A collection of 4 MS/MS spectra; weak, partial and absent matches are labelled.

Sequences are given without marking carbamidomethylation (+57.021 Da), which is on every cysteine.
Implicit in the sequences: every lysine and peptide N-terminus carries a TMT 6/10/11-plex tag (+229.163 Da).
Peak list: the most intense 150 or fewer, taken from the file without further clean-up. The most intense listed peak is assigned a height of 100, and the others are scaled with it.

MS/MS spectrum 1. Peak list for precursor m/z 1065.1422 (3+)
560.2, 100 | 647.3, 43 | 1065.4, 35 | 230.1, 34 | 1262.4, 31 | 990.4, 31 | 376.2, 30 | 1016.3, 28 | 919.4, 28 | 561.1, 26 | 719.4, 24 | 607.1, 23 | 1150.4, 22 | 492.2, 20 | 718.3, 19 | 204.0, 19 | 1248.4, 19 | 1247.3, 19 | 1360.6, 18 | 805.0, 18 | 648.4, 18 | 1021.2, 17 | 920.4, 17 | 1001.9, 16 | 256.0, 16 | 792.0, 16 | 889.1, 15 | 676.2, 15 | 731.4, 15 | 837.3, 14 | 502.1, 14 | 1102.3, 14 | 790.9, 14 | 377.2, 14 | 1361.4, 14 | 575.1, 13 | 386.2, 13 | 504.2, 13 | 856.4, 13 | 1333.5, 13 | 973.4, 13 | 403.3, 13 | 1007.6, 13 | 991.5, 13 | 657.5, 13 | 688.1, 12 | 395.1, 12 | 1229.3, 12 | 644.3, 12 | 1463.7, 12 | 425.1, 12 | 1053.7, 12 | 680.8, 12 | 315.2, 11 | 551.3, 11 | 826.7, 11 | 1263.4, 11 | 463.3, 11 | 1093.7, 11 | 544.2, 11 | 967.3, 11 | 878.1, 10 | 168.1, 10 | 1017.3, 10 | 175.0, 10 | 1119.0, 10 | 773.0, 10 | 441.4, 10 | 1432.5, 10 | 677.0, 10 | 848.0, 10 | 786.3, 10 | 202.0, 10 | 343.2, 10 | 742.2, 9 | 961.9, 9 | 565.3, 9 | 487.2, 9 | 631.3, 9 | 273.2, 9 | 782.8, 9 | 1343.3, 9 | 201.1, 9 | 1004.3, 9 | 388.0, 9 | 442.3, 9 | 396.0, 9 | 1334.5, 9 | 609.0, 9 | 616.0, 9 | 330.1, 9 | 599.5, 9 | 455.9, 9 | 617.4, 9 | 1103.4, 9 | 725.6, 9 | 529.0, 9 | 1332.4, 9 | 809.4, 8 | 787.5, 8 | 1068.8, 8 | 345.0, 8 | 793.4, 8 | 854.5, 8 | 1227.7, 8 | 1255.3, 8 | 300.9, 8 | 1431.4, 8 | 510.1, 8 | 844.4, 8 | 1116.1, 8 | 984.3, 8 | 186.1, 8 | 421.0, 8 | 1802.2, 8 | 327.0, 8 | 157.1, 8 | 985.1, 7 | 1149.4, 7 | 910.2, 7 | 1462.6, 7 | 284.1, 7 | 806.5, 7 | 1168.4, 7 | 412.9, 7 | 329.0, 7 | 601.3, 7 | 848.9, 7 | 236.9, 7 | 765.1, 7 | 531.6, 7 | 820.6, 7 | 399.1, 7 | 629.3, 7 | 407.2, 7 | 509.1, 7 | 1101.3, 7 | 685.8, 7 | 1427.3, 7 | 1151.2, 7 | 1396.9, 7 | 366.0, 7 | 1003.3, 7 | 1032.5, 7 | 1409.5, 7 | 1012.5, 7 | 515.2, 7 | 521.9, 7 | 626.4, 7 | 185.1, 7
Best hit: FDDS(ph)DTEQIAEEGDDNLANSASPSK
Confidence: fair, 75%
Competing matches: FDDSDT(ph)EQIAEEGDDNLANSASPSK, speculative, 20%
Annotation (top candidate): {"376.2": "y1", "403.3": "y6²⁺", "463.3": "y2", "492.2": "b2", "560.2": "y3", "561.1": "y3 iso1", "607.1": "b3", "629.3": "y4-H2O", "647.3": "y4", "648.4": "y4 iso1", "676.2": "b4-H3PO4", "718.3": "y5", "919.4": "y7", "920.4": "y7 iso1", "973.4": "y8-NH3", "990.4": "y8", "991.5": "y8 iso1", "1021.2": "b7-H3PO4", "1101.3": "b7-H2O", "1149.4": "b8-H3PO4", "1229.3": "b8-H2O or b20-H2O²⁺", "1247.3": "b8", "1262.4": "b9-H3PO4", "1263.4": "b9-H3PO4 iso1", "1332.4": "a9 or y11", "1333.5": "b10-H3PO4", "1334.5": "b10-H3PO4 iso1", "1431.4": "b10", "1462.6": "b11-H3PO4"}

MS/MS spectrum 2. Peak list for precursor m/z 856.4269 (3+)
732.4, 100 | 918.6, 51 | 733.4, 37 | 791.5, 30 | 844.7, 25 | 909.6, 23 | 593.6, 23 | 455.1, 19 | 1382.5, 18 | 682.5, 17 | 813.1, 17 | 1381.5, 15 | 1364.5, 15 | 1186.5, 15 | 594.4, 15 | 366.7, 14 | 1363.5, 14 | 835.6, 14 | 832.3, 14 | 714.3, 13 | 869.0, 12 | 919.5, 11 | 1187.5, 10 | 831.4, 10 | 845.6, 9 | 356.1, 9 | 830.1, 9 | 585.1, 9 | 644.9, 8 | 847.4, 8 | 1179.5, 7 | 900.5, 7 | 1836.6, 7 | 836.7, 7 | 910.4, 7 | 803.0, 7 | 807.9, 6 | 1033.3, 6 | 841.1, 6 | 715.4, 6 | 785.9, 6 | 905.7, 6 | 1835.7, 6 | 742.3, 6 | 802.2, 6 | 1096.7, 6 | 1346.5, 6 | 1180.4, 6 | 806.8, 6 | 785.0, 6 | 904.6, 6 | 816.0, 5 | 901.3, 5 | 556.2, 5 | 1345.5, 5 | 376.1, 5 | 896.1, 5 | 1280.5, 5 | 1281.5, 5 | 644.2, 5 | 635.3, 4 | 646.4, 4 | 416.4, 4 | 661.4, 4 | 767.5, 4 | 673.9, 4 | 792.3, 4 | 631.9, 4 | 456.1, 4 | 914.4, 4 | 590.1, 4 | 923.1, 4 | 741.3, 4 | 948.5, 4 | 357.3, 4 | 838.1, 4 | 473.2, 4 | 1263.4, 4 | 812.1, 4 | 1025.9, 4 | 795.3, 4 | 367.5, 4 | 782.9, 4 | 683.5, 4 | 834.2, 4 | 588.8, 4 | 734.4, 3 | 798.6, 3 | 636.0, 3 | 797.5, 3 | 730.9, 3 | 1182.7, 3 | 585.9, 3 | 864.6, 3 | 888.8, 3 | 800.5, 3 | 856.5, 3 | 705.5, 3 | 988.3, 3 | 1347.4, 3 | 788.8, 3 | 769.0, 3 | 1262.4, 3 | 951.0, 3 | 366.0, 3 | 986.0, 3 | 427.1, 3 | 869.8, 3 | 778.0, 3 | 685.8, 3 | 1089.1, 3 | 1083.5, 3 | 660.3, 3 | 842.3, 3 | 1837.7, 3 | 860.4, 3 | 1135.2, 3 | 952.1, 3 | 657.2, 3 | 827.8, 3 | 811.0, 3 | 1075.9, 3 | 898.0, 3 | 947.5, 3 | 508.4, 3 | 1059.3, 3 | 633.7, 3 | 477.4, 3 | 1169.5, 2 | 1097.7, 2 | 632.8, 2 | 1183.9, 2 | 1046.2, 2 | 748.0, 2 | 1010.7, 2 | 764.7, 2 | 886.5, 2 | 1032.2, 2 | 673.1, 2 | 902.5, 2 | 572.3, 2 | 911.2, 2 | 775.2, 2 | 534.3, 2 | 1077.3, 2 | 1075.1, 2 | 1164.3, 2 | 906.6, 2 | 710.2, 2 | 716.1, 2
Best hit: SFSLSS(ph)NFTTPEEVPTGTK
Confidence: tentative, 50%
Competing matches: SFS(ph)LSSNFTTPEEVPTGTK, speculative, 20%; SFSLS(ph)SNFTTPEEVPTGTK, speculative, 10%; something unlisted, speculative, 20%
Annotation (top candidate): {"366.7": "y5²⁺", "534.3": "y3", "593.6": "y9²⁺", "644.2": "y10²⁺", "682.5": "b10-H2O²⁺", "714.3": "y5-H2O", "732.4": "y5", "733.4": "y5 iso1", "831.4": "y6", "869.0": "b13²⁺", "918.6": "b14²⁺", "1179.5": "b8", "1180.4": "b8 iso1", "1186.5": "y9", "1187.5": "y9 iso1", "1280.5": "b9", "1281.5": "b9 iso1", "1363.5": "b10-H2O", "1364.5": "b10-NH3", "1381.5": "b10", "1835.7": "b14", "1836.6": "b14 iso1"}

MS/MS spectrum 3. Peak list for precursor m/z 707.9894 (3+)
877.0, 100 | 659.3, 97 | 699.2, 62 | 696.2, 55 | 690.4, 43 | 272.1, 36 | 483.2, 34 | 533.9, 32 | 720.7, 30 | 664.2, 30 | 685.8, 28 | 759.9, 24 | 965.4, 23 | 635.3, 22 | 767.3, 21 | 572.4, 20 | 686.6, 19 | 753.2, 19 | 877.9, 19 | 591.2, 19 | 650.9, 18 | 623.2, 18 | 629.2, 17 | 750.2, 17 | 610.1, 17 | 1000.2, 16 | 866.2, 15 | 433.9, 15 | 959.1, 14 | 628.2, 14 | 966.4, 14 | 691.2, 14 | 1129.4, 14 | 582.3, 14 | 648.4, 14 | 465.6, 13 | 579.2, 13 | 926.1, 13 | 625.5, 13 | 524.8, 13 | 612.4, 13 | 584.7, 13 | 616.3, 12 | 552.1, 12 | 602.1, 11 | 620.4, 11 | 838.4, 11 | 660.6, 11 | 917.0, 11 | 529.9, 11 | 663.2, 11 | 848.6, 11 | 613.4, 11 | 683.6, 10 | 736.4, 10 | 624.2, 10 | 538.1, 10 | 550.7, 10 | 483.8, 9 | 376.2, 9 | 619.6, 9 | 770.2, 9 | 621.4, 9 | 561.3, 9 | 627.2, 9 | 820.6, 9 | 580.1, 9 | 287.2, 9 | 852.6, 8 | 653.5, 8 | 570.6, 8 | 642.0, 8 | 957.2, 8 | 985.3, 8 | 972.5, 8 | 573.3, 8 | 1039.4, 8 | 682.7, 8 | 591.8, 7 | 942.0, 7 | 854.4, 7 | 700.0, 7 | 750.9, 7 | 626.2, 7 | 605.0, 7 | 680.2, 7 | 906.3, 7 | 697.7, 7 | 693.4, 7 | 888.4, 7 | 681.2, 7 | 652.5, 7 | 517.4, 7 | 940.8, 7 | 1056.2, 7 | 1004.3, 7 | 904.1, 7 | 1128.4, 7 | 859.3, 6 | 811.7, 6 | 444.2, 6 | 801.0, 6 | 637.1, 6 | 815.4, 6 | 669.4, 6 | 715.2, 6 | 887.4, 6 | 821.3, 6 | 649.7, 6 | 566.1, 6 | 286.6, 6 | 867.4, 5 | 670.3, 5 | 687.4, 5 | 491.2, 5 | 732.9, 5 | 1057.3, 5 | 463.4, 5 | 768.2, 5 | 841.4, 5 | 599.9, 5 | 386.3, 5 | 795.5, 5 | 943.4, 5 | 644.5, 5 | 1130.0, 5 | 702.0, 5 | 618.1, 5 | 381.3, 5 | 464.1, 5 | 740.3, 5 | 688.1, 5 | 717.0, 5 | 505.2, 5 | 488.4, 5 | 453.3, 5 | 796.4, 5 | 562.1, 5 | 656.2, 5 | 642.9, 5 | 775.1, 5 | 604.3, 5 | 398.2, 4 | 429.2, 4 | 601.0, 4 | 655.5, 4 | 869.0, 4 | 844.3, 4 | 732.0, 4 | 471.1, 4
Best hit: SFSEDAVTDSSGSGT(ph)LPR
Confidence: fair, 70%
Competing matches: SFSEDAVTDSSGS(ph)GTLPR, speculative, 20%
Annotation (top candidate): {"272.1": "y2", "483.2": "b7²⁺", "533.9": "b8²⁺", "579.2": "y11²⁺", "591.2": "b9²⁺", "612.4": "y6-H3PO4", "623.2": "y5", "664.2": "y13²⁺", "680.2": "b4", "750.2": "b13²⁺ or y7-NH3", "767.3": "y7", "768.2": "y7 iso1", "820.6": "b15-H3PO4²⁺", "866.2": "b6", "877.0": "b16-H3PO4²⁺", "926.1": "b16²⁺", "965.4": "b7", "966.4": "b7 iso1"}

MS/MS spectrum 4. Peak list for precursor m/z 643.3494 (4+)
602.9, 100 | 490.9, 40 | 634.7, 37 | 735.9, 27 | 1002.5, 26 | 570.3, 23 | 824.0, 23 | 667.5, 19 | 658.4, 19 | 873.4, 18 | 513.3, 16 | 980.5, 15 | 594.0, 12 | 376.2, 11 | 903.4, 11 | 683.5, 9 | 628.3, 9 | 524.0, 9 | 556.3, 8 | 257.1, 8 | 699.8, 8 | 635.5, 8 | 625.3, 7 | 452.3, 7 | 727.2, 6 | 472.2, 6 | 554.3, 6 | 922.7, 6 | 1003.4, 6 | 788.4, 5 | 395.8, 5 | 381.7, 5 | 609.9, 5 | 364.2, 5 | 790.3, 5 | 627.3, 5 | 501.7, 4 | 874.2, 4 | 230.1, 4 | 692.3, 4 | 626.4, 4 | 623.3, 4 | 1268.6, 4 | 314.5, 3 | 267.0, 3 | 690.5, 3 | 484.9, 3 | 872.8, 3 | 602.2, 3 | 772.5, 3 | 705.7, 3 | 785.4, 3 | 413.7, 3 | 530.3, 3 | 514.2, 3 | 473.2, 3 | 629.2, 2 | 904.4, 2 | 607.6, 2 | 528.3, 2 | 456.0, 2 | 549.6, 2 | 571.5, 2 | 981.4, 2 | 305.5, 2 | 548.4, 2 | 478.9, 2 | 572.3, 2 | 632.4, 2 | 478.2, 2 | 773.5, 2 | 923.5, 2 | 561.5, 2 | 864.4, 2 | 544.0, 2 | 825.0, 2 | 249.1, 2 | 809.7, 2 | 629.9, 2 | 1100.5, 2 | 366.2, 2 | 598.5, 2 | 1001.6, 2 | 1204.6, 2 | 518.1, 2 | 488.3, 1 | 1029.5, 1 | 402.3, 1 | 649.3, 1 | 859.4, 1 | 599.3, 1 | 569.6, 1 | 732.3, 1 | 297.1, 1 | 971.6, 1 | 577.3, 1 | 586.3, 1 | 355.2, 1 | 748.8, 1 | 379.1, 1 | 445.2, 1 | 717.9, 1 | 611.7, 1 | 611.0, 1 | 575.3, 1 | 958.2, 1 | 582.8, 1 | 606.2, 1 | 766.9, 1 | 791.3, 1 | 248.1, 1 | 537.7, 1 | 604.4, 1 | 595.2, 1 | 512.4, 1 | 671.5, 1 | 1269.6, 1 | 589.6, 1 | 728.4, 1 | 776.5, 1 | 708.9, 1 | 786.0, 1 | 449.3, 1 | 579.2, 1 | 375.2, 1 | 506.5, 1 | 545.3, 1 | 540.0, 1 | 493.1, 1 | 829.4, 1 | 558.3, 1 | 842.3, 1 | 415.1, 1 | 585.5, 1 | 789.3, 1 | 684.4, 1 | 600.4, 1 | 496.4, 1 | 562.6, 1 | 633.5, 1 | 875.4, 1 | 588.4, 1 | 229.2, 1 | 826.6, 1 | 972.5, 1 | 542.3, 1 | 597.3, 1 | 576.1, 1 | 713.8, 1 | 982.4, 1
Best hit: SQLS(ph)YLVHEPPLAVVDHK
Confidence: fair, 75%
Competing matches: S(ph)QLSYLVHEPPLAVVDHK, speculative, 25%
Annotation (top candidate): {"376.2": "y1", "490.9": "y11³⁺", "513.3": "y2", "514.2": "y2 iso1", "524.0": "y12³⁺", "530.3": "a3", "570.3": "b8-H3PO4²⁺", "594.0": "y9-H2O²⁺", "602.9": "y9²⁺", "627.3": "b4-H3PO4", "628.3": "y3", "629.2": "y3 iso1", "634.7": "b9-H3PO4²⁺", "658.4": "y10-H2O²⁺", "667.5": "y10²⁺", "683.5": "b10-H3PO4²⁺", "735.9": "y11²⁺", "785.4": "y12²⁺", "788.4": "b12-H3PO4²⁺", "790.3": "b5-H3PO4", "791.3": "b5-H3PO4 iso1", "824.0": "b13-H3PO4²⁺", "873.4": "b14-H3PO4²⁺ or b13²⁺", "903.4": "b6-H3PO4", "904.4": "b6-H3PO4 iso1", "980.5": "b16-H3PO4²⁺", "1002.5": "b7-H3PO4", "1003.4": "b7-H3PO4 iso1", "1268.6": "b9-H3PO4", "1269.6": "b9-H3PO4 iso1"}

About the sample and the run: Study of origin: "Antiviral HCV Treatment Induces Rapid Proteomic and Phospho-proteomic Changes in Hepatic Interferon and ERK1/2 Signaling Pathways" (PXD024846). Species: Homo sapiens. Lysates reduced, alkylated, methanol/chloroform precipitated, LysC/trypsin digested, TMT10plex labelled, pooled; Fe-NTA phosphopeptide enrichment; nanoLC C18 Orbitrap, SPS-MS3 (HCD) and a second HCD-MS2 ion-trap analysis. Acquisition instrument: Orbitrap Fusion. Fragment masses are of low resolution, good to about 0.5 m/z.